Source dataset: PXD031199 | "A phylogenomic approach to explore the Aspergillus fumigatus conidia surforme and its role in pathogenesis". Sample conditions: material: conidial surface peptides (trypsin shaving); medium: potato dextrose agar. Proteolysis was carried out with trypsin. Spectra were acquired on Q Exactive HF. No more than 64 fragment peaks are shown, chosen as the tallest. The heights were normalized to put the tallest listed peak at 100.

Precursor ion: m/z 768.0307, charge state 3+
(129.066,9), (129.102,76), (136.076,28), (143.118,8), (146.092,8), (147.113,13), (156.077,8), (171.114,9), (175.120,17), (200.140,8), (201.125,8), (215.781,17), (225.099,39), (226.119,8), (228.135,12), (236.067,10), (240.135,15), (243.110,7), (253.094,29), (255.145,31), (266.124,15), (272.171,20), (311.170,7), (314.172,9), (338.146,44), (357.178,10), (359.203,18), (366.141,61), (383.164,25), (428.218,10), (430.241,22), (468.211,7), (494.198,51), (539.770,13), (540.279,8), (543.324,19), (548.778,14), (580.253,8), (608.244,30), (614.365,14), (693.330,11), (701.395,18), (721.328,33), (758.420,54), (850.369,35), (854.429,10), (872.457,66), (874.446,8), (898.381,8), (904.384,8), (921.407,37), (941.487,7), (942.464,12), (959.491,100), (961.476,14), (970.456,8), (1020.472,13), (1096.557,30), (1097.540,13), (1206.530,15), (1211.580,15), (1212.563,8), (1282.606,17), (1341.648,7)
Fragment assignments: 959.491 -> y(10)+, 872.457 -> y(9)+, 366.141 -> b(3)+, 758.420 -> y(8)+, 494.198 -> b(4)+, 338.146 -> a(3)+, 225.099 -> internal HS, 921.407 -> b(8)+, 850.369 -> b(7)+, 721.328 -> b(6)+, 255.145 -> y(2)-NH3+, 608.244 -> b(5)+, 1096.557 -> y(11)+, 253.094 -> internal DH, 430.241 -> y(4)+, 272.171 -> y(2)+, 543.324 -> y(5)+, 359.203 -> y(3)+, 701.395 -> y(7)+, 175.120 -> y(1)+, 1282.606 -> y(13)+, 1206.530 -> b(11)+, 1211.580 -> y(12)+, 266.124 -> internal HQ, 614.365 -> y(6)+, 548.778 -> y(11)++, 539.770 -> y(11)-H2O++, 1020.472 -> b(9)+, 942.464 -> y(10)-NH3+, 228.135 -> internal NL, 693.330 -> a(6)+, 357.178 -> internal NLE, 428.218 -> y(9)-NH3++, 314.172 -> internal LEA, 171.114 -> internal AV, 904.384 -> b(8)-NH3+, 200.140 -> internal NL-CO, 143.118 -> internal AV-CO, 941.487 -> y(10)-H2O+, 243.110 -> internal QN
Shortlist:
1. [+42.0106]-ADHQNLEAVADHSNGSAIASPR 0.99
Elemental formula: C94H148N32O36
Mass error: -1.4 ppm
Share of listed intensity explained: 75%
Bond coverage: 19 of 21
From protein: Protein SDS23 (AFUB_007050, B0XPN9)
Residues: 2-23
Observed mass: 2301.070 Da
Order taken from the database: A1-H3